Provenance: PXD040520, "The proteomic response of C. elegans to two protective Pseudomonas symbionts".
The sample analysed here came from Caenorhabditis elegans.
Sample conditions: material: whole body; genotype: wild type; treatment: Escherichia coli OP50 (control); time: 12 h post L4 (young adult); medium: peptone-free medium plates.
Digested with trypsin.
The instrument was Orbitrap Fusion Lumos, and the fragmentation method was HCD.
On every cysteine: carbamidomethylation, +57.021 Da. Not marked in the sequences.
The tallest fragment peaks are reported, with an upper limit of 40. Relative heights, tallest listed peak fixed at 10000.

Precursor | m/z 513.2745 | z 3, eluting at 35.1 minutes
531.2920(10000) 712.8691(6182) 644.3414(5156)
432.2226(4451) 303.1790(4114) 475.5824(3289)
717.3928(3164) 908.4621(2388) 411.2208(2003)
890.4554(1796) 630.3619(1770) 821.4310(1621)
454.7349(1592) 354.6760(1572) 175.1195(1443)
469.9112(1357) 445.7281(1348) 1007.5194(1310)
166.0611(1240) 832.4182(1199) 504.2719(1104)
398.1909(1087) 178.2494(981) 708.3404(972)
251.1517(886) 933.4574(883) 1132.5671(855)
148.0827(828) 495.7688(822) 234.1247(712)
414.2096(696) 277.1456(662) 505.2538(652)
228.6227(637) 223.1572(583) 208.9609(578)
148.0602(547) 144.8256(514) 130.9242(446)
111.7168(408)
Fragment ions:
531.2920,y(4)
712.8691,y(12)^2+
644.3414,y(11)^2+
432.2226,y(3)
303.1790,y(2)
475.5824,y(12)^3+
717.3928,y(6)
908.4621,b(8)
411.2208,b(7)^2+
890.4554,b(8)-18
630.3619,y(5)
821.4310,b(7)
454.7349,b(8)^2+
175.1195,y(1)
445.7281,b(8)-18^2+
832.4182,y(7)
504.2719,b(9)^2+
251.1517,b(2)
414.2096,y(3)-18
223.1572,a(2)
Sequence: IHRPTTDSVVEQR
Assignment confidence: firm
Monoisotopic mass: 1536.8009 Da; Share of listed intensity explained: 76%; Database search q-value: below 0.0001; Protein's organism: Caenorhabditis elegans; Residues whose order the peaks leave open: R3-T6